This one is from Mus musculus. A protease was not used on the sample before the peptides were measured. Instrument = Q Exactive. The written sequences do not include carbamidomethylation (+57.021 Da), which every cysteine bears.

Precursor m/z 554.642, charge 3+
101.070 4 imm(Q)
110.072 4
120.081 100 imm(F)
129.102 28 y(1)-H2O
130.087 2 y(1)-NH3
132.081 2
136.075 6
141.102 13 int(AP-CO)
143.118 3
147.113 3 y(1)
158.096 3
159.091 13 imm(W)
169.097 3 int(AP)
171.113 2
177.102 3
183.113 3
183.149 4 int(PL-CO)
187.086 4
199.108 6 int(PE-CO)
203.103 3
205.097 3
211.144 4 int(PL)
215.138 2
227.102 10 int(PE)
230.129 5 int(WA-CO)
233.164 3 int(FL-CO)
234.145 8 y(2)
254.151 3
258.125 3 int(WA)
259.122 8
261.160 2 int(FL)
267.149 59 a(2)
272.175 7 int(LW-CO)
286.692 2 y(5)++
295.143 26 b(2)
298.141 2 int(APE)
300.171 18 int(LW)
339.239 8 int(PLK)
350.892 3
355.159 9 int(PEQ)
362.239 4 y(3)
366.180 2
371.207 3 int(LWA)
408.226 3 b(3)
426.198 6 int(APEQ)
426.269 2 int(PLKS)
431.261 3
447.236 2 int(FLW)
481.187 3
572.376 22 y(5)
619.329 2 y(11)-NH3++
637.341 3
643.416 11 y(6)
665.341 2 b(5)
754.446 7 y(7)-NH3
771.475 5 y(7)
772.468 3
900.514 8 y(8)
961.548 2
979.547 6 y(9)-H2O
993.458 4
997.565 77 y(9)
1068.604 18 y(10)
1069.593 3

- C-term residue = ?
  Residue: lysine (K).

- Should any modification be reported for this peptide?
  Nope.

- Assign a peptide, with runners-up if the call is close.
  FFLWAPEQAPLKSK
Estimated confidence: almost certain